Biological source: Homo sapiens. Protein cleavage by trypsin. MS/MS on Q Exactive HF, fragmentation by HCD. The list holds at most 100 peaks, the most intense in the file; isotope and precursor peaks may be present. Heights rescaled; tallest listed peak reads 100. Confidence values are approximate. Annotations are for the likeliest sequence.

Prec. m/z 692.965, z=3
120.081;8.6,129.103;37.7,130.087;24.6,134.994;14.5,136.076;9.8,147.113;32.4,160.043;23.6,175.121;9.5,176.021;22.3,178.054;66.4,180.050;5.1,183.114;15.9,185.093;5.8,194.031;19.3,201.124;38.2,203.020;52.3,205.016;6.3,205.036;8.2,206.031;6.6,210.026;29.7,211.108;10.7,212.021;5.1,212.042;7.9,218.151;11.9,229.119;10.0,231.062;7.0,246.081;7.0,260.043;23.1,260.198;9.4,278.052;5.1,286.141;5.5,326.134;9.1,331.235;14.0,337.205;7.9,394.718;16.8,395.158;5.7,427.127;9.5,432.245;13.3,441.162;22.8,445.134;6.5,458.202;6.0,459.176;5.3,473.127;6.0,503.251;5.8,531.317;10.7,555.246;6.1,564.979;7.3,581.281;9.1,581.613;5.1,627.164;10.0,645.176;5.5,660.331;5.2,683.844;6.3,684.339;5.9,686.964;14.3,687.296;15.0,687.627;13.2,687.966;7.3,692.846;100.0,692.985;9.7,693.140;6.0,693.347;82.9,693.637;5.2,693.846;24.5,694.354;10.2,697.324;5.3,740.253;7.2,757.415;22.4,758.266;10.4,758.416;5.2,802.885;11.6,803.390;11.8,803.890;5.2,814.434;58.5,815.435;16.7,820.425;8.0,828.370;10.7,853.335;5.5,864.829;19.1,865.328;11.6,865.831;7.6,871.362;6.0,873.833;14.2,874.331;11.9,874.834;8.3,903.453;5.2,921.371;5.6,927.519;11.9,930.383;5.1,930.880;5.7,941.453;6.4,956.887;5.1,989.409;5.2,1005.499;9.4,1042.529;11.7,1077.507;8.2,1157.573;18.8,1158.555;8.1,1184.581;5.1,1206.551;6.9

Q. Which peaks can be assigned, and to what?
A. y1 +K at 147.11, y2 +A at 218.15, y3 +L at 331.24, y6^2 +RAD at 337.21, y7^2 +D at 394.72, y8 +D at 903.45, y10 +CA at 1077.51, y11 +E at 1206.55, y12^2 +L at 660.33, y15^2 +GDL at 802.89, y16^3 +H at 581.28, b4 at 473.13, b6 +GD at 645.18, b7 +L at 758.27, b8 +L at 871.36, b16^2 at 873.83, b17^2 +L at 930.38, y1-H2O at 129.10, y1-NH3 at 130.09, y2-NH3 at 201.12, b6-H2O at 627.16, b7-H2O at 740.25, b8-H2O at 853.34, b16-H2O^2 at 864.83, b17-H2O^2 at 921.37, b18-H2O^2 at 956.89, a4 at 445.13, precursor-H2O^3 at 686.96, GDL internal at 286.14, ADDR internal at 458.20, y16^3 13C at 581.61, precursor-H2O^3 13C at 687.30, precursor-H2O^3 13C2 at 687.63, precursor-H2O^3 13C3 at 687.97, y15^2 13C at 803.39, y15^2 13C2 at 803.89, b16-H2O^2 13C at 865.33, b16-H2O^2 13C2 at 865.83, b16^2 13C at 874.33, b16^2 13C2 at 874.83, b17^2 13C at 930.88

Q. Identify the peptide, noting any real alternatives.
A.
- ECCHGDLLECADDRADLAK | 99%